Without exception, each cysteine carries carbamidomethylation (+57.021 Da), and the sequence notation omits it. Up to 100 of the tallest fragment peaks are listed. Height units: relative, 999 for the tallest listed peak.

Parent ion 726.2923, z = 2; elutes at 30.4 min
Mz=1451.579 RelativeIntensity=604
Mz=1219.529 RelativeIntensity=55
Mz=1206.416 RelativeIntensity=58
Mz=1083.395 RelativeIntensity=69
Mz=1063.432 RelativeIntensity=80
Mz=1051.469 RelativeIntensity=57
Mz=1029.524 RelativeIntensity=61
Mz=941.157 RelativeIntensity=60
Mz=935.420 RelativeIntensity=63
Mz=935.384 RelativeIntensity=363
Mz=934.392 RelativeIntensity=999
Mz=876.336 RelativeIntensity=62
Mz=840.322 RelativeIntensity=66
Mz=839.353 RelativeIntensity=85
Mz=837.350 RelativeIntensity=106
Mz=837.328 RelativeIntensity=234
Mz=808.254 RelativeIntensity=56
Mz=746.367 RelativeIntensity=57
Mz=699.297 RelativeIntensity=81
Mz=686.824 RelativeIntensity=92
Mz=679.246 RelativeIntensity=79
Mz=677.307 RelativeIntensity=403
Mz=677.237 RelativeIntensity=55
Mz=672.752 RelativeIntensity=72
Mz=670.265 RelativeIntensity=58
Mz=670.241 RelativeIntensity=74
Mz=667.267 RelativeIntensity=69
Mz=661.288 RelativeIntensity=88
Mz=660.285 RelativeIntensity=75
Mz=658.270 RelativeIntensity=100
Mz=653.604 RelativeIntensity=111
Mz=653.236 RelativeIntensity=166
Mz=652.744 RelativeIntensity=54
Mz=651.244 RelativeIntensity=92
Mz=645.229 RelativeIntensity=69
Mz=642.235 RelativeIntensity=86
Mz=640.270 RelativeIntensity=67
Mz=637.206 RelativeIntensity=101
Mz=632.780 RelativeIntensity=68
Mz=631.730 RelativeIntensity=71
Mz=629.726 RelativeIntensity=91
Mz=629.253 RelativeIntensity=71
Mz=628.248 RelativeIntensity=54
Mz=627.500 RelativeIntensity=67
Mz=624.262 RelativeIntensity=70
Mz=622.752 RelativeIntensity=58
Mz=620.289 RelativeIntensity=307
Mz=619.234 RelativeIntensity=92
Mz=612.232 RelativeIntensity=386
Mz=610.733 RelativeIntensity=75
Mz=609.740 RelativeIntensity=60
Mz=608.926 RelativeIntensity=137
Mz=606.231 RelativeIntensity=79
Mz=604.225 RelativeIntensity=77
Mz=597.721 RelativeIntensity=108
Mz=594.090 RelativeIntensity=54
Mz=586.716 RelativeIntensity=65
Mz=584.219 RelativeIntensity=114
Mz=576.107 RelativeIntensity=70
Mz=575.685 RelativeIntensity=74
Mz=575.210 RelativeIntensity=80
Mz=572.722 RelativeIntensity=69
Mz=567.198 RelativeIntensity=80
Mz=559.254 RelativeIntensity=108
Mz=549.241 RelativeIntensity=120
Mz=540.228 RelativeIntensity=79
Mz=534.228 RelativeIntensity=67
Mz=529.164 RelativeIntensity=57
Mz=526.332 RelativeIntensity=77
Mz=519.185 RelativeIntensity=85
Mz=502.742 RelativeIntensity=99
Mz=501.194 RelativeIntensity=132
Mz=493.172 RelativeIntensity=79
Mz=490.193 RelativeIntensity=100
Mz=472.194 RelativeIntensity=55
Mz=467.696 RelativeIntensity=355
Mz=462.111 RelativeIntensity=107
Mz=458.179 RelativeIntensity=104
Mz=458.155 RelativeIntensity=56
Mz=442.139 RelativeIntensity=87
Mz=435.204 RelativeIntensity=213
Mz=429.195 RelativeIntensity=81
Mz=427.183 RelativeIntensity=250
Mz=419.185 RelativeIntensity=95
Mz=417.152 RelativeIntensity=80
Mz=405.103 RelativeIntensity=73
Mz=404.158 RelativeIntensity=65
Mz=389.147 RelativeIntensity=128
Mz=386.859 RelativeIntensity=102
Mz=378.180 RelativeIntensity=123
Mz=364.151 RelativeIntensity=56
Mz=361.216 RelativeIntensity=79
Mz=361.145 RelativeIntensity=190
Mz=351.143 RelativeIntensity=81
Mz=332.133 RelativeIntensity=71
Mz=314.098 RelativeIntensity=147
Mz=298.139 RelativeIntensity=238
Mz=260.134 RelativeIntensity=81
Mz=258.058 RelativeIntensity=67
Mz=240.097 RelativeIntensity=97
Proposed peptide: LDCEPCGANCQK - 99%
PTMs: only the fixed ones
Calculated mass: 1450.5639 Da
Precursor error: +4.2 ppm
Intensity explained: 34%
Cleavages seen: 8 of 11
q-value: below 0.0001
Protein match: Putative cation exchanger C521.04c (SPAC521.04c, Q9P7B3)
Location: 565-576
Species: Schizosaccharomyces pombe
Order not fixed by the main ion series: L1-D2, C10-K12
Interpreted peaks: 435.204 is y3+, 549.241 is y4+, 620.289 is y5+, 677.307 is y6+, 837.328 is y7+, 934.392 is y8+, 467.696 is y8++, 1063.432 is y9+, 612.232 is y10++, 389.147 is b3+, 660.285 is y6-NH3+, 1206.416 is y10-NH3+, 1451.579 is p+

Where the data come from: The analysed material came from Schizosaccharomyces pombe 927. Anti-cMyc immunoprecipitation from mitochondria (Mg2+), short SDS-PAGE migration, Coomassie staining, in-gel trypsin digestion; nanoElute C18 Aurora column 100 min gradient, timsTOF Pro PASEF DDA, m/z 100-1700. Conditions of this sample: material: mitochondria; extract: anti-cMyc immunoprecipitate. Protease for the digest: trypsin. Spectrometer: timsTOF Pro.